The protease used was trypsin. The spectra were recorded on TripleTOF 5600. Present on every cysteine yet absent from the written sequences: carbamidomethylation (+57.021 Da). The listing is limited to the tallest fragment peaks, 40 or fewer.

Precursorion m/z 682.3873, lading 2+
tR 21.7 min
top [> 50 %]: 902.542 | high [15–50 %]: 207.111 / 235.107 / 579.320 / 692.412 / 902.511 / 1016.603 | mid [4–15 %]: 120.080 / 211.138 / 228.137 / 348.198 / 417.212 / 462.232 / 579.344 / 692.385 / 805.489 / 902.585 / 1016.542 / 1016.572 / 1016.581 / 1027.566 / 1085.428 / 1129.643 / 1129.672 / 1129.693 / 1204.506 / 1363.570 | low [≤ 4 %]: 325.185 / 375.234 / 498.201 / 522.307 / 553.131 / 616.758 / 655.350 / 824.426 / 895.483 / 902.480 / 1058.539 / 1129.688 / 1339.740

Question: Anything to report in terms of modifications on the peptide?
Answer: No.

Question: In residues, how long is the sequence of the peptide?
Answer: It contains 12 residues.

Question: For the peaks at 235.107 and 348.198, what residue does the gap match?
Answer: The separation is 113.091, consistent with leucine or isoleucine (L/I) at residue mass 113.084.

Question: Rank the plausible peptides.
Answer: SFINPIIGFLSR, 0.99

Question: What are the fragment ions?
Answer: 902.542 -> y8; 235.107 -> b2; 579.320 -> y5; 207.111 -> a2; 692.412 -> y6; 462.232 -> b4; 805.489 -> y7; 120.080 -> Imm-F; 1129.672 -> y10; 348.198 -> b3; 1016.581 -> y9; 655.350 -> b6-17; 325.185 -> internal INP; 522.307 -> y4; 375.234 -> y3

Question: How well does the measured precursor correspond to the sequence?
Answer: By calculation the m/z is 682.3903, which means an error of -4.3 ppm.